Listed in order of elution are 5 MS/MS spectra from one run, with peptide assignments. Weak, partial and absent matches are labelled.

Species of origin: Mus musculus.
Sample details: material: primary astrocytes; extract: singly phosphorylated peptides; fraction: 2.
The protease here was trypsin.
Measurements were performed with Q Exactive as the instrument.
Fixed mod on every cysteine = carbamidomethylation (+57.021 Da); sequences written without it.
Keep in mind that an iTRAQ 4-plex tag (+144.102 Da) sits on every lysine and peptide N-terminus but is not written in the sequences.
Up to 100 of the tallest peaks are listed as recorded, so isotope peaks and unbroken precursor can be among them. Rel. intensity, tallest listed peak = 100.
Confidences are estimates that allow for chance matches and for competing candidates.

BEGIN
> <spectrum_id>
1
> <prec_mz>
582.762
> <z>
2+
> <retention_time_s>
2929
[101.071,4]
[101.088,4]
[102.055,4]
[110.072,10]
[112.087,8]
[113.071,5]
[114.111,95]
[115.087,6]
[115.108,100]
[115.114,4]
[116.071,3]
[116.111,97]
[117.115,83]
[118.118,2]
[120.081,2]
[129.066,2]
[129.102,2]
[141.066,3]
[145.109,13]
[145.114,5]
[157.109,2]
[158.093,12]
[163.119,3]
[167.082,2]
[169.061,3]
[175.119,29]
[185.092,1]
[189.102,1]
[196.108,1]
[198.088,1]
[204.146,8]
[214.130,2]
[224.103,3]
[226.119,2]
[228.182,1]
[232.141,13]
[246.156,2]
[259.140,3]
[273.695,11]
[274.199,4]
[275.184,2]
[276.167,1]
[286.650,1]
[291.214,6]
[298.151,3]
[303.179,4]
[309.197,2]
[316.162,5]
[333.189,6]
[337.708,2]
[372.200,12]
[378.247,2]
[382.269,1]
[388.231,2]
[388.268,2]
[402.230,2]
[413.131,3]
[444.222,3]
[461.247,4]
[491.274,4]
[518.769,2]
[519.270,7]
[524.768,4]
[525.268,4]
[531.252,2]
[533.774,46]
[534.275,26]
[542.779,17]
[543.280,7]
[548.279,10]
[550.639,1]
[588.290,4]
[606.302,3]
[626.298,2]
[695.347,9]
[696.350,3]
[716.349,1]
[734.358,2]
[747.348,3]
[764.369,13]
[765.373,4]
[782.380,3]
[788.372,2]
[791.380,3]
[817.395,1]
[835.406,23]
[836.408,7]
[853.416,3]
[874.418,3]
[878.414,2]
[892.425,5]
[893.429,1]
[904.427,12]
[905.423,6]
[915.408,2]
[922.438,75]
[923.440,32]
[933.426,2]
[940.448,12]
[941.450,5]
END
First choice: SAS[+79.9663]FSQGTR
Confidence in the match: near certain
Calculated monoisotopic mass: 1163.5094 Da | Protein: GRB2-associated-binding protein 2 (Gab2, Q9Z1S8) | Location: 209-217 | Measured neutral mass: 1163.509 Da
Fragment annotation:
115.108	tag reporter
116.111	tag reporter
114.111	tag reporter
117.115	tag reporter
533.774	p-H3PO4++
175.119	y1
534.275	p-H3PO4++ M+1
835.406	y8-H3PO4
145.109	intact tag
232.141	b1
764.369	y7-H3PO4
372.200	b3-H3PO4
158.093	y1-NH3
548.279	y5
695.347	y6
204.146	a1
112.087	imm. R-NH3
836.408	y8-H3PO4 M+1
519.270	b4-H3PO4
333.189	y3
316.162	y3-NH3
892.425	b8-H3PO4
101.071	imm. Q
115.114	tag reporter
765.373	y7-H3PO4 M+1
461.247	y4
303.179	b2
606.302	b5-H3PO4
791.380	b7-H3PO4
444.222	y4-NH3
259.140	y2-NH3
696.350	y6 M+1
120.081	imm. F
734.358	b6-H3PO4
275.184	a2
531.252	y5-NH3
157.109	y1-H2O
118.118	tag reporter M+1
276.167	y2
893.429	b8-H3PO4 M+1

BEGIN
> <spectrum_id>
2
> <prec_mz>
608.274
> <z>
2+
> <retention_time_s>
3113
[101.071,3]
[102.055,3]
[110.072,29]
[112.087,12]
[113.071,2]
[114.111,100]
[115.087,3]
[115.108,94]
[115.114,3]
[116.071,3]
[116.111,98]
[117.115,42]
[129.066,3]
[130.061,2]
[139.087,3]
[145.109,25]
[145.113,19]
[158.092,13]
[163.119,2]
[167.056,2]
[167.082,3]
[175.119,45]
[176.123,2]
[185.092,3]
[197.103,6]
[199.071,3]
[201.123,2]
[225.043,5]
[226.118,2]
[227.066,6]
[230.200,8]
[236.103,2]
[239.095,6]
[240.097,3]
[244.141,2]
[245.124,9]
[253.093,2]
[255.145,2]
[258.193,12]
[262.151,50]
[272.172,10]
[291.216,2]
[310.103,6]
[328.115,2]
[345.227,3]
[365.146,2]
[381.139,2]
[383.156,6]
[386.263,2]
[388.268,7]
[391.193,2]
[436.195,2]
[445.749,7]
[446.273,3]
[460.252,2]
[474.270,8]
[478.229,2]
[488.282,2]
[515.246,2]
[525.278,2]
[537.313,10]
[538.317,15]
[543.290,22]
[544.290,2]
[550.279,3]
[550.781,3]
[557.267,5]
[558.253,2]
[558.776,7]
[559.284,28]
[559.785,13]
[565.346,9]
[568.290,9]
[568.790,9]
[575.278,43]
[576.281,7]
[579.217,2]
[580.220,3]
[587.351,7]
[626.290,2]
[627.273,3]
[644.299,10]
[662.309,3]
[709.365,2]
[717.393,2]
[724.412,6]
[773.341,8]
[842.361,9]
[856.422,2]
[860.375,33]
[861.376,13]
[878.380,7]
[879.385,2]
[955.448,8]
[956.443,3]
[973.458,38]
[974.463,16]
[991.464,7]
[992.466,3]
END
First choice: LSES[+79.9663]PSESR
Confidence in the match: near certain
Calculated monoisotopic mass: 1214.5302 Da | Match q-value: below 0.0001 | Protein: Pleckstrin homology domain-containing family G member 2 (Plekhg2, Q6KAU7) | Location: 710-718 | Measured neutral mass: 1214.533 Da
Fragment annotation:
114.111	tag reporter
116.111	tag reporter
115.108	tag reporter
262.151	y2
175.119	y1
575.278	y5
117.115	tag reporter
860.375	y8-H3PO4
559.284	p-H3PO4++
145.109	intact tag
543.290	b4-H3PO4
861.376	y8-H3PO4 M+1
158.092	y1-NH3
559.785	p-H3PO4++ M+1
112.087	imm. R-NH3
258.193	b1
644.299	y6-H3PO4
245.124	y2-NH3
773.341	y7-H3PO4
474.270	b3
230.200	a1
576.281	y5 M+1
557.267	y5-H2O
446.273	a3
115.114	tag reporter
102.055	imm. E
185.092	internal PS
345.227	b2
167.082	internal PS-H2O
856.422	b7-H3PO4
391.193	y3
244.141	y2-H2O
558.253	y5-NH3
544.290	b4-H3PO4 M+1
176.123	y1 M+1
478.229	y4

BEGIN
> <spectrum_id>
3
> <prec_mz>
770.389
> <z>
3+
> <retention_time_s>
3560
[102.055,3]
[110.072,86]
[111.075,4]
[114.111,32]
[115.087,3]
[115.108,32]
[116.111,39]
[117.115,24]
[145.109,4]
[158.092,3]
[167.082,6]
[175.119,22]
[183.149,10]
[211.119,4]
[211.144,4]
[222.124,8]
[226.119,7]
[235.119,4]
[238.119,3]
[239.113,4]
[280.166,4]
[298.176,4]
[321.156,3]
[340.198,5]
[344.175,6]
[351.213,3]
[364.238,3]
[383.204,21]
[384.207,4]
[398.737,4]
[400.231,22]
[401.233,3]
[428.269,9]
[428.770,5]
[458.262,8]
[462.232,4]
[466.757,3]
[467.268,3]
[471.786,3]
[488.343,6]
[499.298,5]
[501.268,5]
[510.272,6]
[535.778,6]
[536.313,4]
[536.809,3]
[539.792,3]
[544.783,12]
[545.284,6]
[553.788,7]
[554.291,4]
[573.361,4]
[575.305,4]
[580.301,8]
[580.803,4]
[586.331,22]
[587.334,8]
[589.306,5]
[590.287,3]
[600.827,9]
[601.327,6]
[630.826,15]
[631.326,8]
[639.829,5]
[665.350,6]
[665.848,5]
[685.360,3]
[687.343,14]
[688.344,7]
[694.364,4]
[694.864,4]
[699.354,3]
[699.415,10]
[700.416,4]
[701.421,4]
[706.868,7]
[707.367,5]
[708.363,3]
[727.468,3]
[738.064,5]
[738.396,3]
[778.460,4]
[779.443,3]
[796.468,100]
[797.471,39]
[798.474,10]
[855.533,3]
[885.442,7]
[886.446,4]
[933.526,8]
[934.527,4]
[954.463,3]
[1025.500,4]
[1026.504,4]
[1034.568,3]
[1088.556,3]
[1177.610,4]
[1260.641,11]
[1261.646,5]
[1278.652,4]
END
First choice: SKS[+79.9663]QSSGSSATHPISVPGAR
Confidence in the match: likely
Other possibilities: S[+79.9663]KSQSSGSSATHPISVPGAR (long shot)
The doubt is over which residue is modified.
Protein: Insulin receptor substrate 2 (Irs2, P81122) | Location: 301-320 | Measured neutral mass: 2308.145 Da
Fragment annotation, taking the likeliest candidate:
796.468	y8
110.072	imm. H
116.111	tag reporter
797.471	y8 M+1
114.111	tag reporter
115.108	tag reporter
117.115	tag reporter
586.331	y6
400.231	y4
175.119	y1
383.204	y4-NH3
798.474	y8 M+2
183.149	internal PI-CO
699.415	y7
458.262	y9-H2O++
587.334	y6 M+1
933.526	y9
553.788	b9-H3PO4++
226.119	internal PGA
510.272	b8-H3PO4++
589.306	b10-H3PO4++
639.829	b11-H3PO4++
499.298	y5
1278.652	b11-H3PO4
145.109	intact tag
211.144	internal PI
384.207	y4-NH3 M+1
298.176	internal PIS
701.421	b4-H3PO4
211.119	internal TH-CO
239.113	internal TH
778.460	y8-H2O
934.527	y9 M+1
573.361	b3-H3PO4
235.119	internal HP
1177.610	b10-H3PO4
280.166	internal PIS-H2O
554.291	b9-H3PO4++ M+1
700.416	y7 M+1
398.737	y8++
111.075	imm. H M+1
467.268	y9++
779.443	y8-NH3
401.233	y4 M+1
1034.568	y10
158.092	y1-NH3
351.213	b4-H3PO4++
466.757	b7-H3PO4++

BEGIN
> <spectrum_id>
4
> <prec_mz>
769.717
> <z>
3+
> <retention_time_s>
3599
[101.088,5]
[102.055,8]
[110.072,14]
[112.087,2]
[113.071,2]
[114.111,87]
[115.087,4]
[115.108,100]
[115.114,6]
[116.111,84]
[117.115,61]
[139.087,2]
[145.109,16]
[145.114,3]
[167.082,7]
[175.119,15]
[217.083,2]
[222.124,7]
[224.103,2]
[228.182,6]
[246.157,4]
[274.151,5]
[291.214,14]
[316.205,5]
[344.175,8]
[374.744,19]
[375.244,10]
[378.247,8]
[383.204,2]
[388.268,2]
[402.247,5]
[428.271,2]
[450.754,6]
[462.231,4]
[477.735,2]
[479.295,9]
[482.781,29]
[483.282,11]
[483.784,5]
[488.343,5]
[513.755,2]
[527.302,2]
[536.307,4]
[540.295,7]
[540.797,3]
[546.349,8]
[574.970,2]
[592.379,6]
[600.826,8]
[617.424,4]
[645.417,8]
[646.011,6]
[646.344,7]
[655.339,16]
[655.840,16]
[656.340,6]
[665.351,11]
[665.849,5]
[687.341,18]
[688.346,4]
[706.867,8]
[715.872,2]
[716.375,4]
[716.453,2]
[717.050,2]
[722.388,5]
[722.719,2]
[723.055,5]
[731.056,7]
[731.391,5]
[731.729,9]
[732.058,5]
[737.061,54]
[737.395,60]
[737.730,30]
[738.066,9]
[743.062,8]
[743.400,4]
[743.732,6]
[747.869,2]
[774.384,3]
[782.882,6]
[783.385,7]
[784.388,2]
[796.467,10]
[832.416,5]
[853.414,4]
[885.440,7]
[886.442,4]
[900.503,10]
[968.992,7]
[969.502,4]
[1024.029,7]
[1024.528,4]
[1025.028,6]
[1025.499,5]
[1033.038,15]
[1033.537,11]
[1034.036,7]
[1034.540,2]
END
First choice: EKVAS[+79.9663]DTEDTDRITSK
Confidence in the match: near certain
Calculated monoisotopic mass: 2306.1368 Da | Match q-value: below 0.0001 | Protein: Arginine-glutamic acid dipeptide repeats protein (Rere, Q80TZ9) | Location: 652-667 | Measured neutral mass: 2306.129 Da
Fragment annotation:
115.108	tag reporter
114.111	tag reporter
116.111	tag reporter
117.115	tag reporter
737.395	p-H3PO4+++ M+1
737.061	p-H3PO4+++
737.730	p-H3PO4+++ M+2
482.781	y7++
374.744	y5++
655.339	y10++
655.840	y10++ M+1
145.109	intact tag
291.214	y1
483.282	y7++ M+1
375.244	y5++ M+1
900.503	b6-H3PO4
738.066	p-H3PO4+++ M+3
479.295	y3
645.417	b3
546.349	b2
378.247	y2
102.055	imm. E
783.385	y13-H3PO4++ M+1
540.295	y8++
782.882	y13-H3PO4++
450.754	b6-H3PO4++
115.114	tag reporter
592.379	y4
656.340	y10++ M+2
274.151	b1
483.784	y7++ M+2
832.416	y14-H3PO4++
246.157	a1
617.424	a3
540.797	y8++ M+1
217.083	internal DT
716.453	b4
112.087	imm. R-NH3

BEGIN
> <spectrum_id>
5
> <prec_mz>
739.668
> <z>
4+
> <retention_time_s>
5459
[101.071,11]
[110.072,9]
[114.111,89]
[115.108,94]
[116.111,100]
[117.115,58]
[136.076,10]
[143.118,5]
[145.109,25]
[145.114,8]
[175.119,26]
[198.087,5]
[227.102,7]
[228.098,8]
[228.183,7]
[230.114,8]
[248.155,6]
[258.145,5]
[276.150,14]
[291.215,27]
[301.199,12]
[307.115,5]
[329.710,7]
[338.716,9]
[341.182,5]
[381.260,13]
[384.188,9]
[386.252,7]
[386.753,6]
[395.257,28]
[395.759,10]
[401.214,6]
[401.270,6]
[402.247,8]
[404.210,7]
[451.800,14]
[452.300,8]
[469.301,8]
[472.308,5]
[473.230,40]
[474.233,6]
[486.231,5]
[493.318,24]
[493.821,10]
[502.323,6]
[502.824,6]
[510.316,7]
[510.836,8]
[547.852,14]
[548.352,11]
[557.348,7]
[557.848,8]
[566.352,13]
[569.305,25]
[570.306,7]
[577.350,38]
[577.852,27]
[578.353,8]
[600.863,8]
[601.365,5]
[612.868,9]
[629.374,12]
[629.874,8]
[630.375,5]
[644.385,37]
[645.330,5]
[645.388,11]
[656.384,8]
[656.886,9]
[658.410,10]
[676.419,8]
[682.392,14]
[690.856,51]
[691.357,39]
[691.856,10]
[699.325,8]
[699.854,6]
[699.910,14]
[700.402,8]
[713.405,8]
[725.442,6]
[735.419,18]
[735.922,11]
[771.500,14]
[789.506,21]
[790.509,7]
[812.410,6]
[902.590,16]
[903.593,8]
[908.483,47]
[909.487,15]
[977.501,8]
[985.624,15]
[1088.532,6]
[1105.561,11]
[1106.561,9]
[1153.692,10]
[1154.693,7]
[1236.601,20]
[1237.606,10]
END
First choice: KATSLLTQSGLASSAPAKS[+79.9663]PGAQK
Confidence in the match: near certain
Calculated monoisotopic mass: 2954.6289 Da | Protein: Ribosomal L1 domain-containing protein 1 (Rsl1d1, Q8BVY0) | Location: 308-331 | Measured neutral mass: 2954.643 Da
Fragment annotation:
116.111	tag reporter
115.108	tag reporter
114.111	tag reporter
117.115	tag reporter
577.350	y9-H3PO4++
644.385	y5
395.257	b5++
291.215	y1
577.852	y9-H3PO4++ M+1
145.109	intact tag
493.318	b7-H2O++
789.506	b5
902.590	b6
985.624	b7-H2O
451.800	b6++
771.500	b5-H2O
566.352	b8++
629.374	b10-H2O++
645.388	y5 M+1
101.071	imm. Q
658.410	b4-H2O
1153.692	y9-H3PO4
493.821	b7-H2O++ M+1
395.759	b5++ M+1
656.886	y11-H3PO4++ M+1
612.868	y10-H3PO4++
338.716	b4++
600.863	b9-H2O++
402.247	y2-NH3
676.419	b4
578.353	y9-H3PO4++ M+2
903.593	b6 M+1
629.874	b10-H2O++ M+1
656.384	y11-H3PO4++
713.405	y6-H3PO4
230.114	internal TQ
452.300	b6++ M+1
557.848	b8-H2O++ M+1
1154.693	y9-H3PO4 M+1
386.252	b5-H2O++
790.509	b5 M+1
329.710	b4-H2O++
557.348	b8-H2O++
386.753	b5-H2O++ M+1
502.824	b7++ M+1
502.323	b7++
630.375	b10-H2O++ M+2
601.365	b9-H2O++ M+1
258.145	internal SGL